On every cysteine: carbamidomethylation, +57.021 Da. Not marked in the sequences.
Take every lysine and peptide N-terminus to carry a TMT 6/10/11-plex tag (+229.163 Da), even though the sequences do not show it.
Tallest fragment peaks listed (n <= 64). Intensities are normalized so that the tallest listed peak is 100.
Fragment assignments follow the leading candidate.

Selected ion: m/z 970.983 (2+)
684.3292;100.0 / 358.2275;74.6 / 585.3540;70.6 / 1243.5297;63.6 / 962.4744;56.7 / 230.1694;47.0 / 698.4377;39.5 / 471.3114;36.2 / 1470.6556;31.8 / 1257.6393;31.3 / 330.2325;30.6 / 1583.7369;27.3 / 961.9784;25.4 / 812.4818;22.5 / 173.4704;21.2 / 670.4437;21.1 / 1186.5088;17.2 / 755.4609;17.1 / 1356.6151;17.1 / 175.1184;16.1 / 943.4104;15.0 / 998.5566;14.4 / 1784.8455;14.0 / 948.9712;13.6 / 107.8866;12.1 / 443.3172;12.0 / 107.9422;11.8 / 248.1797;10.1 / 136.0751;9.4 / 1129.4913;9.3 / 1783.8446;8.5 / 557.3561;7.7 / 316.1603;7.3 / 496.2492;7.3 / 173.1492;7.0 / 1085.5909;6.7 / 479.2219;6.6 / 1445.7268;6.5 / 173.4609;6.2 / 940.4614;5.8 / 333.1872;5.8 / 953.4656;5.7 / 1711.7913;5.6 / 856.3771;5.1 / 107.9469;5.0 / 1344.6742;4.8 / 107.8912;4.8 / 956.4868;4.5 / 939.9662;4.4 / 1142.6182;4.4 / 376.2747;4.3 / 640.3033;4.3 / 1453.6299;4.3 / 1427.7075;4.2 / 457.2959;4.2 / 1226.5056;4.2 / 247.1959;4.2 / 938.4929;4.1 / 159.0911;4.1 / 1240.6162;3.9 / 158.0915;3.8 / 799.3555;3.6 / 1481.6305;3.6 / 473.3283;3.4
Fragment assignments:
Imm-Y: 136.0751
y1-NH3: 158.0915
Imm-W: 159.0911
y1: 175.1184
tag ion: 230.1694
y3-NH3: 316.1603
a1: 330.2325
y3: 333.1872
b1: 358.2275
a2: 443.3172
b2: 471.3114
y4-NH3: 479.2219
y4: 496.2492
a3: 557.3561
b3: 585.3540
a4: 670.4437
y6: 684.3292
b4: 698.4377
b5: 755.4609
y7: 799.3555
b6: 812.4818
y8: 856.3771
y9: 943.4104
p-H2O^2: 961.9784
p-NH3^2: 962.4744
b7: 998.5566
b8: 1085.5909
y10: 1129.4913
b9: 1142.6182
y11: 1186.5088
y12-NH3: 1226.5056
b10-NH3: 1240.6162
y12: 1243.5297
b10: 1257.6393
b11: 1344.6742
y13: 1356.6151
b12-H2O: 1427.7075
b12: 1445.7268
y14-NH3: 1453.6299
y14: 1470.6556
y15: 1583.7369
Proposed sequence: QLNIGGWSGDSTYGTR
Match probability: 0.99
PTMs: only the fixed ones; Elemental formula: C81[13C]4H130N23[15N]O28; Calculated monoisotopic mass: 1939.9591 Da; Bond coverage: 14 of 15; Residues whose order the peaks leave open: G14-T15

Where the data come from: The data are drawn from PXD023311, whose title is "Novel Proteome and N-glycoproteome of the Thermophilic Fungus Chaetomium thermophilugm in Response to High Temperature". Material from Thermochaetoides thermophila was analysed. The sample: strain: CGMCC 3.17990; material: mycelium; medium: CCM medium; time: 3 days growth; temperature: 30, 50 and 55 °C mixed in one TMT set; fraction: 14. The protein sample was treated with trypsin for digestion. Which instrument and fragmentation? Q Exactive Plus and HCD.